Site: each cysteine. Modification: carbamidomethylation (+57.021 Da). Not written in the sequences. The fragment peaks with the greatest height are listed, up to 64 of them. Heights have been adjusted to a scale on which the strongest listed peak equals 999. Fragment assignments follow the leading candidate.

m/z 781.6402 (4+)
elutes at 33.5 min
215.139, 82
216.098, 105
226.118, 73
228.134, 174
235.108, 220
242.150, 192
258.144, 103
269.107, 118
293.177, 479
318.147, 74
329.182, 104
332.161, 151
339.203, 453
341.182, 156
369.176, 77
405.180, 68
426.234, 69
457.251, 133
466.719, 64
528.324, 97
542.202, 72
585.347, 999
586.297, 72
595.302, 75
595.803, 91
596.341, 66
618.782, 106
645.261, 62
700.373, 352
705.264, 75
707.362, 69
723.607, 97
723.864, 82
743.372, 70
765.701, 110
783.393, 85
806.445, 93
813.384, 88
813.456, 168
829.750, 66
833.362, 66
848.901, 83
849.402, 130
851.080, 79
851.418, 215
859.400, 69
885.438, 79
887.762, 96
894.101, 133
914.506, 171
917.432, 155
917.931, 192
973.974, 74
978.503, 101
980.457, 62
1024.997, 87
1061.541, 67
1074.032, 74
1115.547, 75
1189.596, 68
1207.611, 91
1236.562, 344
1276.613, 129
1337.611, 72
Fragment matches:
528.324 → y4
585.347 → y5 +G
293.177 → y5++
700.373 → y6 +D
813.456 → y7 +L
914.506 → y8 +T
1061.541 → y9 +M[Oxidation]
1189.596 → y10 +Q
595.302 → y10++
813.384 → y14++
848.901 → y15++ +A
917.432 → y16++ +H
973.974 → y17++ +I
1074.032 → y19++ +VT
851.080 → y23+++
235.108 → b2 +YA
332.161 → b3 +P
586.297 → y10-H2O++
885.438 → y16-CH4SO++
215.139 → int. TI
216.098 → int. QS
226.118 → int. PQ
242.150 → int. IQ
258.144 → int. SGI
318.147 → int. GIM[Oxidation]
329.182 → int. IQS
339.203 → int. PIQ
405.180 → int. SGIM[Oxidation]
426.234 → int. PIQS
596.341 → int. PIQSGI
595.803 → y10++ isotope
849.402 → y15++ isotope
851.418 → y23+++ isotope
917.931 → y16++ isotope
Proposed sequence: YAPIQSGIM[Oxidation]VTIHAYTGDQM[Oxidation]TLDGPQRK 0.99
Chemical formula: C135H215N37O44S2
Calculated monoisotopic mass: 3122.5165 Da
Precursor error: +4.9 ppm
Share of listed intensity explained: 65%
Backbone bonds with an ion: 15 of 27
Source protein: Glyceraldehyde-3-phosphate dehydrogenase (gap, C7GDN3)
Location: 168-195

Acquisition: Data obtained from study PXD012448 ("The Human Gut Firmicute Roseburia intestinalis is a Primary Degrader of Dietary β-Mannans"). In terms of species, the sample is from Roseburia intestinalis L1-82. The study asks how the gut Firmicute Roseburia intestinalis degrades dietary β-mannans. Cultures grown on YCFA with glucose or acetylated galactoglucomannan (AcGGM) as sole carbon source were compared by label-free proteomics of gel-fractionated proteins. Experimental condition: strain: L1-82; genome: PRJNA30005; medium: YCFA with 0.5% glucose; time: mid-exponential phase. Digestion protease: trypsin. Setup: Q Exactive, HCD.